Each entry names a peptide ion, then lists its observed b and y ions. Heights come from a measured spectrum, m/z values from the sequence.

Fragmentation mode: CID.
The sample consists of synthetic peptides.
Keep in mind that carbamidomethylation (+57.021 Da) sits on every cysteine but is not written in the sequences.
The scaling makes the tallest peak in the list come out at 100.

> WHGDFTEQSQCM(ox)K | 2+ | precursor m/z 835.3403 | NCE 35
1) 294.148 / 3 [y_2]
2) 324.146 / 43 [b_2]
3) 372.659 / 1 [b_6 2+]
4) 381.167 / 4 [b_3]
5) 454.179 / 7 [y_3]
6) 496.194 / 7 [b_4]
7) 501.209 / 1 [b_8 2+]
8) 582.237 / 3 [y_4]
9) 587.747 / 1 [y_9 2+]
10) 643.262 / 7 [b_5]
11) 669.269 / 13 [y_5]
12) 688.770 / 3 [b_11 2+]
13) 742.301 / 31 [y_12 2+]
14) 744.310 / 13 [b_6]
15) 762.288 / 4 [b_12 2+]
16) 797.328 / 13 [y_6]
17) 873.353 / 7 [b_7]
18) 926.371 / 7 [y_7]
19) 1001.411 / 16 [b_8]
20) 1027.418 / 16 [y_8]
21) 1088.443 / 6 [b_9]
22) 1174.487 / 21 [y_9]
23) 1216.502 / 9 [b_10]
24) 1289.514 / 6 [y_10]
25) 1346.535 / 100 [y_11]
26) 1376.532 / 3 [b_11]
27) 1523.568 / 1 [b_12]

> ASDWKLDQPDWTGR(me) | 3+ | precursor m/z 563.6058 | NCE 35
1) 246.156 / 6 [y_2]
2) 267.145 / 3 [y_4 2+]
3) 274.103 / 2 [b_3]
4) 347.204 / 17 [y_3]
5) 373.185 / 100 [y_6 2+]
6) 408.698 / 4 [b_7 2+]
7) 437.214 / 7 [y_7 2+]
8) 460.183 / 6 [b_4]
9) 472.727 / 35 [b_8 2+]
10) 494.728 / 2 [y_8 2+]
11) 521.254 / 5 [b_9 2+]
12) 533.283 / 26 [y_4]
13) 551.270 / 29 [y_9 2+]
14) 578.767 / 11 [b_10 2+]
15) 588.278 / 3 [b_5]
16) 615.317 / 12 [y_10 2+]
17) 648.310 / 10 [y_5]
18) 671.807 / 7 [b_11 2+]
19) 701.362 / 3 [b_6]
20) 708.357 / 22 [y_11 2+]
21) 722.331 / 7 [b_12 2+]
22) 745.363 / 49 [y_6]
23) 765.870 / 53 [y_12 2+]
24) 809.386 / 10 [y_13 2+]
25) 816.389 / 14 [b_7]
26) 873.421 / 2 [y_7]
27) 944.447 / 47 [b_8]
28) 1156.527 / 2 [b_10]

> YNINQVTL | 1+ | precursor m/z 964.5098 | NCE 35
1) 278.114 / 1 [b_2]
2) 391.198 / 3 [b_3]
3) 460.277 / 3 [y_4]
4) 505.241 / 5 [b_4]
5) 574.320 / 5 [y_5]
6) 633.299 / 21 [b_5]
7) 687.404 / 14 [y_6]
8) 732.367 / 100 [b_6]
9) 833.415 / 38 [b_7]

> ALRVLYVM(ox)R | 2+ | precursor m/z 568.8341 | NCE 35
1) 175.119 / 32 [y_1]
2) 185.128 / 8 [b_2]
3) 277.195 / 100 [b_5 2+]
4) 322.154 / 8 [y_2]
5) 341.230 / 58 [b_3]
6) 398.723 / 8 [y_6 2+]
7) 408.261 / 2 [b_7 2+]
8) 421.223 / 18 [y_3]
9) 440.298 / 18 [b_4]
10) 476.773 / 22 [y_7 2+]
11) 481.778 / 15 [b_8 2+]
12) 533.315 / 15 [y_8 2+]
13) 553.382 / 70 [b_5]
14) 584.286 / 35 [y_4]
15) 697.370 / 55 [y_5]
16) 716.445 / 55 [b_6]
17) 796.439 / 88 [y_6]
18) 815.514 / 95 [b_7]
19) 962.549 / 73 [b_8]

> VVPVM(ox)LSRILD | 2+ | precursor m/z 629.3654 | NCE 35
1) 199.144 / 2 [b_2]
2) 247.129 / 3 [y_2]
3) 360.213 / 2 [y_3]
4) 449.763 / 8 [b_8 2+]
5) 506.305 / 26 [b_9 2+]
6) 516.314 / 3 [y_4]
7) 530.297 / 100 [y_9 2+]
8) 542.301 / 2 [b_5]
9) 562.847 / 19 [b_10 2+]
10) 603.346 / 3 [y_5]
11) 716.430 / 2 [y_6]
12) 742.417 / 1 [b_7]
13) 863.466 / 2 [y_7]
14) 898.518 / 8 [b_8]
15) 1011.602 / 15 [b_9]
16) 1059.587 / 9 [y_9]

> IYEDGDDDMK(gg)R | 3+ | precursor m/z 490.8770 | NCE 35
1) 175.119 / 2 [y_1]
2) 274.652 / 5 [y_3 2+]
3) 277.155 / 17 [b_2]
4) 332.166 / 4 [y_4 2+]
5) 389.679 / 8 [y_5 2+]
6) 406.197 / 4 [b_3]
7) 417.257 / 8 [y_2]
8) 447.193 / 3 [y_6 2+]
9) 475.703 / 14 [y_7 2+]
10) 521.224 / 2 [b_4]
11) 533.217 / 13 [y_8 2+]
12) 548.297 / 4 [y_3]
13) 597.738 / 100 [y_9 2+]
14) 663.324 / 4 [y_4]
15) 679.270 / 74 [y_10 2+]
16) 693.273 / 4 [b_6]
17) 778.351 / 2 [y_5]
18) 808.300 / 1 [b_7]
19) 923.326 / 2 [b_8]
20) 950.400 / 1 [y_7]

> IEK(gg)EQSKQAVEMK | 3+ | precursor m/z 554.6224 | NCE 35
1) 243.134 / 9 [b_2]
2) 278.153 / 18 [y_2]
3) 371.690 / 1 [b_5 2+]
4) 407.196 / 3 [y_3]
5) 417.231 / 3 [y_7 2+]
6) 460.747 / 4 [y_8 2+]
7) 479.254 / 3 [b_7 2+]
8) 485.272 / 7 [b_3]
9) 506.264 / 6 [y_4]
10) 524.776 / 4 [y_9 2+]
11) 543.283 / 38 [b_8 2+]
12) 577.301 / 5 [y_5]
13) 578.801 / 6 [b_9 2+]
14) 589.298 / 12 [y_10 2+]
15) 614.314 / 4 [b_4]
16) 628.336 / 5 [b_10 2+]
17) 692.857 / 19 [b_11 2+]
18) 705.360 / 7 [y_6]
19) 710.367 / 100 [y_11 2+]
20) 742.373 / 3 [b_5]
21) 758.377 / 11 [b_12 2+]
22) 774.888 / 31 [y_12 2+]
23) 829.405 / 2 [b_6]
24) 833.455 / 1 [y_7]
25) 920.487 / 1 [y_8]

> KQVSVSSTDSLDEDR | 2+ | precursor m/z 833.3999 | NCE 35
1) 257.161 / 2 [b_2]
2) 290.146 / 7 [y_2]
3) 356.229 / 10 [b_3]
4) 358.701 / 2 [b_7 2+]
5) 419.188 / 20 [y_3]
6) 425.183 / 3 [y_7 2+]
7) 443.261 / 7 [b_4]
8) 534.215 / 12 [y_4]
9) 542.330 / 19 [b_5]
10) 562.739 / 3 [y_10 2+]
11) 566.796 / 2 [b_11 2+]
12) 612.273 / 7 [y_11 2+]
13) 629.362 / 10 [b_6]
14) 647.299 / 8 [y_5]
15) 655.789 / 7 [y_12 2+]
16) 705.323 / 8 [y_13 2+]
17) 716.394 / 12 [b_7]
18) 734.332 / 58 [y_6]
19) 746.344 / 3 [b_14 2+]
20) 769.352 / 56 [y_14 2+]
21) 817.441 / 8 [b_8]
22) 849.358 / 14 [y_7]
23) 932.468 / 37 [b_9]
24) 950.406 / 15 [y_8]
25) 1019.500 / 5 [b_10]
26) 1037.438 / 32 [y_9]
27) 1124.470 / 100 [y_10]
28) 1132.584 / 5 [b_11]
29) 1223.539 / 25 [y_11]
30) 1247.611 / 27 [b_12]
31) 1310.571 / 49 [y_12]
32) 1376.654 / 7 [b_13]
33) 1409.639 / 44 [y_13]
34) 1491.681 / 25 [b_14]
35) 1537.698 / 7 [y_14]

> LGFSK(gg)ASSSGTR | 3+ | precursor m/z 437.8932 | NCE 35
1) 171.113 / 11 [b_2]
2) 175.119 / 5 [y_1]
3) 210.614 / 3 [y_4 2+]
4) 254.130 / 12 [y_5 2+]
5) 276.167 / 5 [y_2]
6) 297.646 / 10 [y_6 2+]
7) 318.181 / 8 [b_3]
8) 324.179 / 7 [b_5 2+]
9) 333.188 / 50 [y_3]
10) 359.698 / 13 [b_6 2+]
11) 403.214 / 39 [b_7 2+]
12) 405.213 / 17 [b_4]
13) 420.220 / 100 [y_4]
14) 446.730 / 5 [b_8 2+]
15) 454.233 / 10 [y_8 2+]
16) 490.246 / 20 [b_9 2+]
17) 497.749 / 15 [y_9 2+]
18) 507.252 / 50 [y_5]
19) 518.757 / 4 [b_10 2+]
20) 569.280 / 2 [b_11 2+]
21) 571.283 / 64 [y_10 2+]
22) 594.284 / 26 [y_6]
23) 599.794 / 38 [y_11 2+]
24) 647.351 / 8 [b_5]
25) 665.321 / 6 [y_7]
26) 718.388 / 12 [b_6]
27) 805.420 / 8 [b_7]

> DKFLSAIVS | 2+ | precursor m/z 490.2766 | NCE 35
1) 205.118 / 24 [y_2]
2) 244.129 / 7 [b_2]
3) 318.202 / 5 [y_3]
4) 388.221 / 12 [b_7 2+]
5) 389.239 / 9 [y_4]
6) 391.198 / 2 [b_3]
7) 437.755 / 100 [b_8 2+]
8) 476.271 / 40 [y_5]
9) 504.282 / 49 [b_4]
10) 589.356 / 2 [y_6]
11) 591.314 / 13 [b_5]
12) 662.351 / 10 [b_6]
13) 736.424 / 7 [y_7]
14) 775.435 / 72 [b_7]
15) 874.503 / 22 [b_8]

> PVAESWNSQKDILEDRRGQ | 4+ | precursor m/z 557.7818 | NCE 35
1) 197.128 / 3 [b_2]
2) 258.654 / 6 [y_4 2+]
3) 316.167 / 7 [y_5 2+]
4) 397.208 / 1 [b_4]
5) 482.255 / 1 [y_12 3+]
6) 493.773 / 9 [y_8 2+]
7) 551.286 / 1 [y_9 2+]
8) 582.296 / 3 [y_14 3+]
9) 611.306 / 13 [y_15 3+]
10) 615.333 / 3 [y_10 2+]
11) 621.791 / 2 [b_11 2+]
12) 654.321 / 12 [y_16 3+]
13) 670.320 / 1 [b_6]
14) 678.000 / 100 [y_17 3+]
15) 678.333 / 55 [b_12 2+]
16) 694.684 / 2 [b_18 3+]
17) 711.022 / 10 [y_18 3+]
18) 722.879 / 5 [y_12 2+]
19) 779.900 / 5 [y_13 2+]
20) 856.910 / 2 [b_15 2+]
21) 873.454 / 2 [y_7]
22) 916.456 / 4 [y_15 2+]

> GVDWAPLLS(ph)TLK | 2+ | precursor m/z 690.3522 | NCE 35
1) 272.124 / 6 [b_3]
2) 361.245 / 2 [y_3]
3) 458.203 / 11 [b_4]
4) 461.754 / 2 [y_8 2+]
5) 528.243 / 14 [y_4]
6) 529.241 / 51 [b_5]
7) 554.794 / 69 [y_9 2+]
8) 612.307 / 29 [y_10 2+]
9) 626.293 / 4 [b_6]
10) 641.327 / 70 [y_5]
11) 661.841 / 39 [y_11 2+]
12) 739.377 / 4 [b_7]
13) 754.411 / 6 [y_6]
14) 851.464 / 100 [y_7]
15) 852.461 / 43 [b_8]
16) 922.501 / 34 [y_8]
17) 1108.580 / 5 [y_9]
18) 1223.607 / 2 [y_10]
19) 1233.592 / 2 [b_11]

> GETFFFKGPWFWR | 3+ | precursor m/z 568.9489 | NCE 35
1) 187.071 / 6 [b_2]
2) 288.119 / 6 [b_3]
3) 361.198 / 2 [y_2]
4) 396.203 / 5 [y_5 2+]
5) 424.714 / 9 [y_6 2+]
6) 435.187 / 6 [b_4]
7) 488.761 / 6 [y_7 2+]
8) 506.250 / 2 [b_9 2+]
9) 508.267 / 5 [y_3]
10) 562.295 / 35 [y_8 2+]
11) 582.256 / 2 [b_5]
12) 635.830 / 100 [y_9 2+]
13) 694.346 / 2 [y_4]
14) 709.364 / 59 [y_10 2+]
15) 759.888 / 73 [y_11 2+]
16) 848.420 / 3 [y_6]

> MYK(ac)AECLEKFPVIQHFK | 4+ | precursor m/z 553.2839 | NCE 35
1) 216.124 / 1 [y_3 2+]
2) 233.112 / 3 [b_3 2+]
3) 257.822 / 3 [y_6 3+]
4) 290.173 / 2 [y_7 3+]
5) 294.181 / 7 [y_2]
6) 295.111 / 8 [b_2]
7) 333.152 / 2 [b_5 2+]
8) 336.695 / 7 [y_5 2+]
9) 339.196 / 2 [y_8 3+]
10) 381.894 / 4 [y_9 3+]
11) 399.188 / 4 [b_9 3+]
12) 413.167 / 6 [b_6 2+]
13) 424.908 / 4 [y_10 3+]
14) 431.240 / 9 [y_3]
15) 434.756 / 14 [y_7 2+]
16) 448.211 / 5 [b_10 3+]
17) 462.603 / 3 [y_11 3+]
18) 465.217 / 18 [b_3]
19) 469.709 / 2 [b_7 2+]
20) 508.290 / 8 [y_8 2+]
21) 513.584 / 26 [b_12 3+]
22) 515.946 / 19 [y_12 3+]
23) 534.230 / 31 [b_8 2+]
24) 536.254 / 22 [b_4]
25) 559.299 / 6 [y_4]
26) 572.337 / 4 [y_9 2+]
27) 582.640 / 28 [y_14 3+]
28) 593.965 / 4 [b_14 3+]
29) 598.278 / 8 [b_9 2+]
30) 636.859 / 11 [y_10 2+]
31) 639.651 / 100 [b_15 3+]
32) 665.296 / 8 [b_5]
33) 671.812 / 21 [b_10 2+]
34) 672.383 / 42 [y_5]
35) 688.674 / 8 [b_16 3+]
36) 693.401 / 60 [y_11 2+]
37) 720.339 / 11 [b_11 2+]
38) 769.873 / 15 [b_12 2+]
39) 771.451 / 7 [y_6]
40) 773.416 / 22 [y_12 2+]
41) 825.327 / 3 [b_6]
42) 826.415 / 2 [b_13 2+]
43) 837.937 / 8 [y_13 2+]
44) 868.504 / 13 [y_7]
45) 873.456 / 9 [y_14 2+]
46) 890.444 / 3 [b_14 2+]
47) 938.411 / 1 [b_7]
48) 958.509 / 6 [y_15 2+]
49) 1015.572 / 3 [y_8]
50) 1067.454 / 4 [b_8]
51) 1342.617 / 1 [b_10]